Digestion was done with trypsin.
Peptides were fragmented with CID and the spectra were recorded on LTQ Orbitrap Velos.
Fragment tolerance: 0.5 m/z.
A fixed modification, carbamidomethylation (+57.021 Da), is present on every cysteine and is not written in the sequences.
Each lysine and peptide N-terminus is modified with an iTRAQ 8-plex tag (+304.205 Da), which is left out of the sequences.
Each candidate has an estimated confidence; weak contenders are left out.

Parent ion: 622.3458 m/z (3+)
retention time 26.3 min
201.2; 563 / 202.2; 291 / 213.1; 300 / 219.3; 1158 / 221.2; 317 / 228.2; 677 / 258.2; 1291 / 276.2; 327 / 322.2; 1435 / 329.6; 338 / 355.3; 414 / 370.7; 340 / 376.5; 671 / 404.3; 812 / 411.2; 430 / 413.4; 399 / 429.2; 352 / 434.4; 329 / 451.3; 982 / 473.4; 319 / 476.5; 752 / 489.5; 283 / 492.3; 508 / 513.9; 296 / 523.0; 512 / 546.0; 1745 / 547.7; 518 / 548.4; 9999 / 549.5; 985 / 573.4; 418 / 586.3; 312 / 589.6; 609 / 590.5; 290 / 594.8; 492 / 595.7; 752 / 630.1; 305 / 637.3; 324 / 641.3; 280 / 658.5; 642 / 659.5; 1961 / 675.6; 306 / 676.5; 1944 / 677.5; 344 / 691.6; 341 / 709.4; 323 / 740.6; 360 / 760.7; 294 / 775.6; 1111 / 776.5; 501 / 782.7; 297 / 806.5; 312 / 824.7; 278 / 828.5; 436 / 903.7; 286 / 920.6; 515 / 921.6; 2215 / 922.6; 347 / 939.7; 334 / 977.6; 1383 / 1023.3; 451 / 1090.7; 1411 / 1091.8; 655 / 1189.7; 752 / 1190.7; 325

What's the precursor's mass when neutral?
First m/z − 1.00728, then × 3: 1864.016 Da.

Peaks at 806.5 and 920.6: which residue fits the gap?
That is a gap of 114.1, so it matches asparagine (N) (residue mass 114.0).

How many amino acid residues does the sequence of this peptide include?
The peptide is 11 residues long.

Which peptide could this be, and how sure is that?
EDEQNGLVQPK (very high)

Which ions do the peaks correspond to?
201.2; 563 [?] / 202.2; 291 [?] / 213.1; 300 [?] / 219.3; 1158 [?] / 221.2; 317 [?] / 228.2; 677 [?] / 258.2; 1291 [?] / 276.2; 327 [?] / 322.2; 1435 [?] / 329.6; 338 [?] / 355.3; 414 [?] / 370.7; 340 [?] / 376.5; 671 [?] / 404.3; 812 [?] / 411.2; 430 [?] / 413.4; 399 [?] / 429.2; 352 [?] / 434.4; 329 [?] / 451.3; 982 [y1] / 473.4; 319 [y6 2+] / 476.5; 752 [?] / 489.5; 283 [b6 2+] / 492.3; 508 [?] / 513.9; 296 [?] / 523.0; 512 [?] / 546.0; 1745 [b7 2+] / 547.7; 518 [?] / 548.4; 9999 [y2] / 549.5; 985 [?] / 573.4; 418 [?] / 586.3; 312 [?] / 589.6; 609 [?] / 590.5; 290 [?] / 594.8; 492 [?] / 595.7; 752 [?] / 630.1; 305 [?] / 637.3; 324 [?] / 641.3; 280 [?] / 658.5; 642 [y3-H2O] / 659.5; 1961 [b9 2+ or y3-NH3] / 675.6; 306 [?] / 676.5; 1944 [y3] / 677.5; 344 [y3 iso1] / 691.6; 341 [?] / 709.4; 323 [?] / 740.6; 360 [?] / 760.7; 294 [?] / 775.6; 1111 [y4] / 776.5; 501 [y4 iso1] / 782.7; 297 [?] / 806.5; 312 [b4] / 824.7; 278 [?] / 828.5; 436 [?] / 903.7; 286 [?] / 920.6; 515 [b5] / 921.6; 2215 [?] / 922.6; 347 [?] / 939.7; 334 [?] / 977.6; 1383 [b6] / 1023.3; 451 [?] / 1090.7; 1411 [b7] / 1091.8; 655 [b7 iso1] / 1189.7; 752 [b8] / 1190.7; 325 [b8 iso1]

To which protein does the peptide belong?
Jade family PHD finger 3 (Jade3, A0A8I5ZTH1, Rattus norvegicus), residues 478 to 488.

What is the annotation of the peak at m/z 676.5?
m/z 676.5 corresponds to y3, i.e. the last 3 residues (QPK), charge 1+.

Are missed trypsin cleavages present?
No missed sites.